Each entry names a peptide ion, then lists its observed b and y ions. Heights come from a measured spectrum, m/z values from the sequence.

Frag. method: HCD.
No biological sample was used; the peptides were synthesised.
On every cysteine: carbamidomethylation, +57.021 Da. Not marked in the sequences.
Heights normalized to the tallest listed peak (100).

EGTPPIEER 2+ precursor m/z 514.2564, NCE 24
175.119	1	y1
187.071	2	b2
288.119	5	b3
304.162	4	y2
322.174	1	y5++
370.701	100	y6++
421.224	5	y7++
433.204	7	y3
449.735	1	y8++
546.288	3	y4
595.309	1	b6
643.341	23	y5
724.351	1	b7
740.394	25	y6
841.441	1	y7
898.463	1	y8

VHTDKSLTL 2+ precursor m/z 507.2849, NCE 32
132.102	11	y1
233.150	43	y2
237.135	100	b2
334.672	1	b6++
338.182	9	b3
391.214	2	b7++
441.738	9	b8++
453.209	6	b4
457.751	63	y8++
561.361	6	y5
581.304	5	b5
668.336	7	b6
676.388	9	y6
777.435	54	y7
781.420	8	b7
882.468	4	b8
914.494	5	y8

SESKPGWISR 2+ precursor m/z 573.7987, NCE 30
175.119	4	y1
217.082	9	b2
262.151	2	y2
304.114	4	b3
358.198	6	y6++
375.235	2	y3
422.245	6	y7++
432.209	2	b4
465.761	14	y8++
529.262	1	b5
530.283	2	y9++
561.314	1	y4
618.336	4	y5
715.389	100	y6
843.484	3	y7
930.516	10	y8

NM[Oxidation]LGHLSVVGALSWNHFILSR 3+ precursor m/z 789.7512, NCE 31
175.119	54	y1
262.086	84	b2
262.151	28	y2
375.235	54	y3
386.727	33	y6++
443.748	24	y7++
488.319	48	y4
512.766	26	b10++
536.788	30	y8++
548.284	37	b11++
569.250	21	b5
580.304	73	y9++
635.388	84	y5
636.846	27	y10++
682.334	38	b6
700.875	32	y12++
750.410	38	y13++
772.446	81	y6
843.460	19	y15++
886.489	100	y7
900.002	40	y16++
968.531	38	y17++
997.042	44	y18++
1024.524	26	b10
1072.569	48	y8
1272.685	27	y10
1400.743	43	y12
1499.812	21	y13
1798.996	21	y16

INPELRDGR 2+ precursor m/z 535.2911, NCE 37
175.119	13	y1
228.134	19	b2
232.140	100	y2
308.680	26	y5++
347.167	10	y3
421.728	66	y7++
454.230	1	b4
478.749	34	y8++
503.268	2	y4
616.353	4	y5
723.415	5	b6
745.395	1	y6
838.442	43	b7
842.448	17	y7
895.463	2	b8
956.491	2	y8

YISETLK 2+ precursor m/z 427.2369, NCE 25
147.113	3	y1
260.197	3	y2
277.155	9	b2
345.705	1	y6++
361.245	6	y3
364.187	1	b3
490.287	2	y4
577.319	100	y5
594.277	1	b5
690.403	21	y6

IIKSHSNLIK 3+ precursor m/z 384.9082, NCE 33
147.113	100	y1
227.175	10	b2
244.166	4	y4++
260.197	36	y2
356.211	11	y6++
373.281	6	y3
390.722	29	b7++
399.727	13	y7++
447.264	8	b8++
463.775	34	y8++
487.324	13	y4
520.317	15	y9++
574.356	30	y5
711.415	22	y6
780.436	48	b7
798.447	52	y7
893.520	9	b8
926.542	7	y8

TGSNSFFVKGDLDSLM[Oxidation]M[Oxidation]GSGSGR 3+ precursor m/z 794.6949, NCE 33
159.076	46	b2
175.119	12	y1
232.140	9	y2
246.108	18	b3
319.172	8	y3
334.145	7	y7++
360.151	13	b4
376.194	33	y4
407.663	44	y8++
447.183	12	b5
463.226	30	y5
464.205	16	y9++
520.247	100	y6
570.770	7	b11++
594.252	4	b6
667.283	72	y7
771.848	17	y15++
814.318	40	y8
821.382	8	y16++
894.916	8	y17++
927.402	16	y9
968.451	9	y18++
1011.967	7	y19++
1014.434	14	y10
1129.461	6	y11
1140.532	7	b11
1368.643	6	b13
1414.594	8	y14

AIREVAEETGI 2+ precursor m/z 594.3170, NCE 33
132.102	49	y1
185.128	5	b2
189.123	100	y2
285.174	1	b5++
290.171	38	y3
320.692	3	b6++
341.230	9	b3
385.214	8	b7++
419.214	3	y4
449.735	4	b8++
470.272	9	b4
500.259	5	b9++
528.770	3	b10++
548.256	1	y5
569.341	31	b5
619.293	1	y6
640.378	47	b6
769.420	77	b7
898.463	88	b8
999.511	36	b9
1003.505	4	y9
1056.532	38	b10

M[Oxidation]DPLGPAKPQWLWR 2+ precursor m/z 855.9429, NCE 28
175.119	4	y1
263.070	5	b2
360.122	3	b3
361.198	2	y2
473.206	3	b4
474.282	1	y3
507.288	1	y7++
530.228	5	b5
591.333	3	y9++
619.843	11	y10++
627.281	1	b6
660.362	1	y4
676.385	1	y11++
698.318	2	b7
724.912	100	y12++
782.425	1	y13++
788.420	1	y5
826.413	2	b8
885.473	24	y6
1013.568	2	y7
1084.605	1	y8
1181.658	11	y9
1238.679	11	y10
1351.763	1	y11
1448.816	2	y12

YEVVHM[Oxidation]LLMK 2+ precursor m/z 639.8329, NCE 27
147.113	25	y1
278.153	28	y2
293.113	100	b2
391.237	11	y3
392.182	46	b3
394.712	12	y6++
444.246	17	y7++
444.718	2	b7++
491.250	7	b4
493.780	49	y8++
501.260	2	b8++
504.321	9	y4
558.301	19	y9++
628.309	13	b5
651.357	20	y5
775.344	8	b6
788.416	64	y6
887.484	47	y7
888.428	19	b7
986.553	40	y8
1001.512	23	b8
1115.595	4	y9
1132.553	14	b9

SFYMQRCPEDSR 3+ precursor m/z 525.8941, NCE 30
175.119	3	y1
235.108	13	b2
262.151	38	y2
377.178	3	y3
398.171	1	b3
460.206	3	y7++
524.235	13	y8++
589.756	34	y9++
603.273	6	y5
671.287	100	y10++
744.822	3	y11++
763.304	3	y6

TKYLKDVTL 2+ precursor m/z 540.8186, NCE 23
132.102	12	y1
230.150	64	b2
233.150	27	y2
332.218	2	y3
393.213	14	b3
424.747	2	b7++
426.247	2	y7++
447.245	2	y4
475.271	31	b8++
490.295	12	y8++
506.297	15	b4
575.340	15	y5
634.392	5	b5
688.424	22	y6
749.419	4	b6
848.488	20	b7
851.487	100	y7
949.535	11	b8